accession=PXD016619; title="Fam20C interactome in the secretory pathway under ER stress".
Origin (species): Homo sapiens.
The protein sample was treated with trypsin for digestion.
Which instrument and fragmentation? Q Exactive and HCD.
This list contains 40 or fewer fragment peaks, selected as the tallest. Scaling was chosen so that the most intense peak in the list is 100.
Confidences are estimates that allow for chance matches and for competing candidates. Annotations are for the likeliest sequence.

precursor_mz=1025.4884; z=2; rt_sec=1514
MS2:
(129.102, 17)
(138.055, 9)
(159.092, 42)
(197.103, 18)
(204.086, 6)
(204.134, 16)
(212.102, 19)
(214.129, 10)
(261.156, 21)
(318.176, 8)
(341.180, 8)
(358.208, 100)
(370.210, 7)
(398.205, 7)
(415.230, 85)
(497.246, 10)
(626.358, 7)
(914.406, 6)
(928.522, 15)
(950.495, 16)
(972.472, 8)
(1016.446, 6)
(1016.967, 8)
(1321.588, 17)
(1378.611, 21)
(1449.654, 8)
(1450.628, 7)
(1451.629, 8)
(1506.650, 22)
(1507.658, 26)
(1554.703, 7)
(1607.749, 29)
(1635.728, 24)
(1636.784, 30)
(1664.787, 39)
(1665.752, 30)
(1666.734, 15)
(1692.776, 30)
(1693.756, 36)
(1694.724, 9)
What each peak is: 261.16 y2 +NK; 358.21 y3 +P; 972.47 y9; 214.13 b2 +GR; 497.25 b5 +PGE; 1378.61 b15; 1449.65 b16 +A; 1692.78 b18 +GW; 129.10 y1-H2O; 341.18 y3-NH3; 1664.79 y17-H2O; 1665.75 y17-NH3; 197.10 b2-NH3; 1016.97 prec-NH3++; 212.10 int(PN); 159.09 immonium W
Candidates, best first:
1. GRPGEPPAASSAAGD(cam)AGWPNK | very weak, 30%